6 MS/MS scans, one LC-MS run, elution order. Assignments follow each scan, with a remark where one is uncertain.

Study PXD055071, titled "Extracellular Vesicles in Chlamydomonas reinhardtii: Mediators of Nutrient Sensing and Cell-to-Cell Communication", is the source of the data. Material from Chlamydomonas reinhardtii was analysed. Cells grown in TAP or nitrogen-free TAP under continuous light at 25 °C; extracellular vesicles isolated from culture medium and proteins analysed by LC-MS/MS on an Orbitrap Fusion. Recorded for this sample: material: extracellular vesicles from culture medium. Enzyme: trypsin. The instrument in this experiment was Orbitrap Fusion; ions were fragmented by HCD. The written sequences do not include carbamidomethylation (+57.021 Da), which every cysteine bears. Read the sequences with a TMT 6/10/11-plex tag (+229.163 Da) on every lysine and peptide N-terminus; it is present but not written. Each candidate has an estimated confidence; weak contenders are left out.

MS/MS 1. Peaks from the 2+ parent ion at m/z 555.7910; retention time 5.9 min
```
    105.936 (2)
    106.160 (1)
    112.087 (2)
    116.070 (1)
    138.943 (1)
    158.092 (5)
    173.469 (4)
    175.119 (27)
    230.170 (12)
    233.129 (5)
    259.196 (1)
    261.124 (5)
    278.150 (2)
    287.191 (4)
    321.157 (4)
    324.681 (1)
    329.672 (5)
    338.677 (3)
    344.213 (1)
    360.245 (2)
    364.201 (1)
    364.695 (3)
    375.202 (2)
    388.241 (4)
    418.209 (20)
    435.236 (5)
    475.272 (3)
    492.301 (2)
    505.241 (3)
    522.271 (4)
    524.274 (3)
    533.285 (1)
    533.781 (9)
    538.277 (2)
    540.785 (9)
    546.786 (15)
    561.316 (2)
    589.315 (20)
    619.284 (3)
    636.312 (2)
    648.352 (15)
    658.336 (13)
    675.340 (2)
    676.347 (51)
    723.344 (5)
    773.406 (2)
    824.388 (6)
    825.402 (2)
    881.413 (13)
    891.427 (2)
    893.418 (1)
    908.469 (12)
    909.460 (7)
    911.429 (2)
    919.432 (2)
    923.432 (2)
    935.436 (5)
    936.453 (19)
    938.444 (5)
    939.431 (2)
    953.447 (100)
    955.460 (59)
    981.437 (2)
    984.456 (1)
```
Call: GTSNSPYR [0.98]
What each peak is: y1 +R = 175.12 | y3 +PY = 435.24 | y4 +S = 522.27 | y5 +N = 636.31 | y6 +S = 723.34 | y7 +T = 824.39 | b1 +G = 287.19 | b2 +T = 388.24 | b3 +S = 475.27 | b4 +N = 589.32 | b5 +S = 676.35 | b6 +P = 773.41 | b7 +Y = 936.45 | y1-17 = 158.09 | y2-17 = 321.16 | y3-17 = 418.21 | y4-17 = 505.24 | y5-17 = 619.28 | b5-18 = 658.34 | b7-17 = 919.43 | a1 = 259.20 | a2 = 360.25 | a4 = 561.32 | a5 = 648.35 | a7 = 908.47 | p-18^2 = 546.79 | int(PY-28) = 233.13 | int(PY) = 261.12 | imm R-17 = 112.09 | cleaved tag = 230.17

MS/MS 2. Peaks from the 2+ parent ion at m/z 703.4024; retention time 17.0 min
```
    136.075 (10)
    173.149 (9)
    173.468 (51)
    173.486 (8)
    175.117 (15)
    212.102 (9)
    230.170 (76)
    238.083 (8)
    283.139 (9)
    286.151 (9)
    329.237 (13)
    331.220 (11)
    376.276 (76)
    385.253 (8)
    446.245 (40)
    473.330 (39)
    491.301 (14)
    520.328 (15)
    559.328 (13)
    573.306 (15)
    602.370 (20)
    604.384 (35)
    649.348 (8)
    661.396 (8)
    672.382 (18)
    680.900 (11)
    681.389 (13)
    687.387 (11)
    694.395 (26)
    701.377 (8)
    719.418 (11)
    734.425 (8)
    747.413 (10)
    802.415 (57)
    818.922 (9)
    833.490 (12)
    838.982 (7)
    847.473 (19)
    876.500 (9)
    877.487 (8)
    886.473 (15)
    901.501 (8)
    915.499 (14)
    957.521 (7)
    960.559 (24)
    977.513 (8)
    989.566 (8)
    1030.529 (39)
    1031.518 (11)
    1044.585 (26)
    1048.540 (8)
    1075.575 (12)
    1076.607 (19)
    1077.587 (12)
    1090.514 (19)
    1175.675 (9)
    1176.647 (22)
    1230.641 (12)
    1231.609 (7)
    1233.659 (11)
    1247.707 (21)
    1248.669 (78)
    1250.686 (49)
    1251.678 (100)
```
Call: TDIQDIDK [0.98]
What each peak is: y1 +K = 376.28 | y2 +D = 491.30 | y3 +I = 604.38 | y4 +D = 719.42 | y5 +Q = 847.47 | y6 +I = 960.56 | y7 +D = 1075.58 | b1 +T = 331.22 | b2 +D = 446.25 | b3 +I = 559.33 | b4 +Q = 687.39 | b5 +D = 802.42 | b6 +I = 915.50 | b7 +D = 1030.53 | p-18^2 = 694.40 | cleaved tag = 230.17

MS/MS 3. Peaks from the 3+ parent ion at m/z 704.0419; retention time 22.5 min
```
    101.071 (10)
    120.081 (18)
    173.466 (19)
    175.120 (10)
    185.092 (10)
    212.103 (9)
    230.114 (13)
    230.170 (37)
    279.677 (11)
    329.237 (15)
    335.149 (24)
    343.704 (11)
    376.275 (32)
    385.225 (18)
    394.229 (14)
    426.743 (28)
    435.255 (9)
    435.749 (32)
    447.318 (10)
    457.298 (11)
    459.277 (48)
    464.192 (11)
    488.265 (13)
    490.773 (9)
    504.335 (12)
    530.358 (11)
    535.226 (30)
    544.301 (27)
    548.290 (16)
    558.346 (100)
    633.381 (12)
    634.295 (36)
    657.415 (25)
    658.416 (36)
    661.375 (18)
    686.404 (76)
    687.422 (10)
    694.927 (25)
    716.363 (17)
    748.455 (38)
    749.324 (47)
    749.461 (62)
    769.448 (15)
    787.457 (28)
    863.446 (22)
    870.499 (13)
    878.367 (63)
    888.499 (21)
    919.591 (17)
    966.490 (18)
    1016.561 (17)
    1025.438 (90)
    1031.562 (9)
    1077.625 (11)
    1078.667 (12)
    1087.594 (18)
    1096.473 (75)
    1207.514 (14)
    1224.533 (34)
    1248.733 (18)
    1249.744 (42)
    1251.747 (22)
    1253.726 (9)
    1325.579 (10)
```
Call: no peptide assigned

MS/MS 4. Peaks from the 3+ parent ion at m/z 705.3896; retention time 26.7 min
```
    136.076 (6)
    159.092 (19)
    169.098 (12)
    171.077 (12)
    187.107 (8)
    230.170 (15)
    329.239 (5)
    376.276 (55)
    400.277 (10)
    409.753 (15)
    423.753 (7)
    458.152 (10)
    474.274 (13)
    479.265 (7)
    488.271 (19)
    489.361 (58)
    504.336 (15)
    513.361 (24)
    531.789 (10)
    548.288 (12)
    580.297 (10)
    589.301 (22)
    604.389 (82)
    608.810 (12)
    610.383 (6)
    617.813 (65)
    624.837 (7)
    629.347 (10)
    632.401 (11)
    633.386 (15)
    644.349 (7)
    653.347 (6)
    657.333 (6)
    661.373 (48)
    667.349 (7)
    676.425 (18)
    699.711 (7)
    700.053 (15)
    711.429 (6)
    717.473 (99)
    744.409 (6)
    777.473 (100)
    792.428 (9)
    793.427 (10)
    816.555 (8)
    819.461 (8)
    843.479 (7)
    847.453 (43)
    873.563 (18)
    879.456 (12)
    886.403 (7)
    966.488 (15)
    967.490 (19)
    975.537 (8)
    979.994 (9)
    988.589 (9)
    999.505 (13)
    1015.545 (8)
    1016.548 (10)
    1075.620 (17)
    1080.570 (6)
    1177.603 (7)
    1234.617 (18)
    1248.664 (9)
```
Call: VALYM(+15.99)SESDGVLDLK [0.99]
What each peak is: y1 +K = 376.28 | y2 +L = 489.36 | y3 +D = 604.39 | y4 +L = 717.47 | y6 +GV = 873.56 | y7 +D = 988.59 | y8 +S = 1075.62 | b1 +V = 329.24 | b2 +A = 400.28 | b3 +L = 513.36 | b4 +Y = 676.43 | b7-64 = 975.54 | b9-64 = 1177.60 | b10-64 = 1234.62 | p-17^3 = 699.71 | imm Y = 136.08 | cleaved tag = 230.17

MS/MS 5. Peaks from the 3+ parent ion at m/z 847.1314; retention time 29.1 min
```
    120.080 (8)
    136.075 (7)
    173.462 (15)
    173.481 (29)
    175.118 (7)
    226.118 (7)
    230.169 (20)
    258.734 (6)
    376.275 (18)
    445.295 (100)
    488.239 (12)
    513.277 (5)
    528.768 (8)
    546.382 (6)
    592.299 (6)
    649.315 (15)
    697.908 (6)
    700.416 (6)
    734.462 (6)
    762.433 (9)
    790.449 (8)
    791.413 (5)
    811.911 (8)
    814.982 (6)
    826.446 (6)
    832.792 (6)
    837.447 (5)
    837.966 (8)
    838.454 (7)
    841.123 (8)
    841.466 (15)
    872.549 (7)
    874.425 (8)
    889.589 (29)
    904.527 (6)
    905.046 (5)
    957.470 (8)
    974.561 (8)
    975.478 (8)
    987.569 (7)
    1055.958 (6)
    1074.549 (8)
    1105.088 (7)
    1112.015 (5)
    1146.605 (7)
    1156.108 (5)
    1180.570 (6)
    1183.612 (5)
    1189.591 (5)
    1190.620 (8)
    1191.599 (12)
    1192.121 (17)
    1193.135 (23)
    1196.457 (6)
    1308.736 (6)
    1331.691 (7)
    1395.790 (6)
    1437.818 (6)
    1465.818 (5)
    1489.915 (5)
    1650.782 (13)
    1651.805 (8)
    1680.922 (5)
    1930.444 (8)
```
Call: TCTGPQTVASFGVDPIFKR [0.98]
What each peak is: y1 +R = 175.12 | y5 = 889.59 | y5^2 = 445.30 | y10^2 = 697.91 | y11 +A = 1465.82 | y16^2 = 974.56 | y18^2 +CT = 1105.09 | b3 +TCT = 592.30 | b4 +G = 649.32 | b6 +PQ = 874.43 | b7 +T = 975.48 | b8 +V = 1074.55 | b14 = 1650.78 | y5-17 = 872.55 | y6-17 = 987.57 | b7-18 = 957.47 | p-18^3 = 841.12 | p-17^3 = 841.47 | int(PQ) = 226.12 | imm F = 120.08 | cleaved tag = 230.17

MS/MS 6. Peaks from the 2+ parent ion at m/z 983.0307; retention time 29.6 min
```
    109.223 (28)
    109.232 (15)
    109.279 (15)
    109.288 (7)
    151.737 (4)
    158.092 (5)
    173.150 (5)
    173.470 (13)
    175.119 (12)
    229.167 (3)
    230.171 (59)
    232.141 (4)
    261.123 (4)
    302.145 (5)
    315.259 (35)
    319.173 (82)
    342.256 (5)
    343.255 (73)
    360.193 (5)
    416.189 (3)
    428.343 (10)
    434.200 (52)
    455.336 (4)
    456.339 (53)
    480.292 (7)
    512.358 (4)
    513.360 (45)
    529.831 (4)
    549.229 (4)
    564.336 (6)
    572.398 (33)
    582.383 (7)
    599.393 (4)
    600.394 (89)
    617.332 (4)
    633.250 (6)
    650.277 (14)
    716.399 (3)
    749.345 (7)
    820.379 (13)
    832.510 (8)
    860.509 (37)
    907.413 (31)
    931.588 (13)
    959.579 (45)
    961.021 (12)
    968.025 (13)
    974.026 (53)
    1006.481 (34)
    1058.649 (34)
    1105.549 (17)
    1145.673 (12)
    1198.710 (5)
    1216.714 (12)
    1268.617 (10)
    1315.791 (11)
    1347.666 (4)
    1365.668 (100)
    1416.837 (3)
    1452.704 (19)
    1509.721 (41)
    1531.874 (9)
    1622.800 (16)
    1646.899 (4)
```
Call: LLGSPYVVSAVTDDSGR [0.99]
What each peak is: y1 +R = 175.12 | y2 +G = 232.14 | y3 +S = 319.17 | y4 +D = 434.20 | y5 +D = 549.23 | y6 +T = 650.28 | y7 +V = 749.35 | y8 +A = 820.38 | y9 +S = 907.41 | y10 +V = 1006.48 | y11 +V = 1105.55 | y12 +Y = 1268.62 | y13 +P = 1365.67 | y14 +S = 1452.70 | y15 +G = 1509.72 | y16 +L = 1622.80 | b1 +L = 343.26 | b2 +L = 456.34 | b3 +G = 513.36 | b4 +S = 600.39 | b6 +PY = 860.51 | b7 +V = 959.58 | b8 +V = 1058.65 | b9 +S = 1145.67 | b10 +A = 1216.71 | b11 +V = 1315.79 | b12 +T = 1416.84 | b13 +D = 1531.87 | b14 +D = 1646.90 | y1-17 = 158.09 | y3-17 = 302.15 | y4-18 = 416.19 | y6-17 = 633.25 | y13-18 = 1347.67 | b4-18 = 582.38 | b10-18 = 1198.71 | a1 = 315.26 | a2 = 428.34 | a4 = 572.40 | a6 = 832.51 | a7 = 931.59 | p-18^2 = 974.03 | int(PY) = 261.12 | int(PYV) = 360.19 | int(PYVVSA) = 617.33 | cleaved tag = 230.17